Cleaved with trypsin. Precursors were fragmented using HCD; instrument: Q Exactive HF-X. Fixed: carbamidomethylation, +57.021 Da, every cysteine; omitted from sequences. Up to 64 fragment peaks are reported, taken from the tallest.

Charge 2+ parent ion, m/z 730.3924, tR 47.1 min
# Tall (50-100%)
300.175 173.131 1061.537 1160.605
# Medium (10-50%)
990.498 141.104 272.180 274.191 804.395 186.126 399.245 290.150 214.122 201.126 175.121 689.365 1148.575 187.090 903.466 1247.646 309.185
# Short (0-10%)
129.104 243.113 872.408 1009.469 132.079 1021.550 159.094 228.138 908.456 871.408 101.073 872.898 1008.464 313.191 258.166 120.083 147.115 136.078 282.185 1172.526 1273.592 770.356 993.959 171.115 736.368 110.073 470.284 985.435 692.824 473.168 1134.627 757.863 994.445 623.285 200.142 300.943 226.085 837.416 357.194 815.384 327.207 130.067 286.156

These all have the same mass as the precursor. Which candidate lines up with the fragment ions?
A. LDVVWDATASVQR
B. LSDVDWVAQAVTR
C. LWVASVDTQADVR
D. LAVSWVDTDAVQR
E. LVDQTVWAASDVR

Choice C, LWVASVDTQADVR. How many b and y ions match? 1 for A, 3 for B, 11 for C, 4 for D and 4 for E.

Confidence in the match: almost certain
Assigned peaks: Q immonium 101.073 | W immonium 159.094 | int VA 171.115 | y1 175.121 | a2 272.180 | y2 274.191 | b2 300.175 | b3 399.245 | b4 470.284 | y6 689.365 | y7 804.395 | y8 903.466 | y9 990.498 | y10 1061.537 | y11 1160.605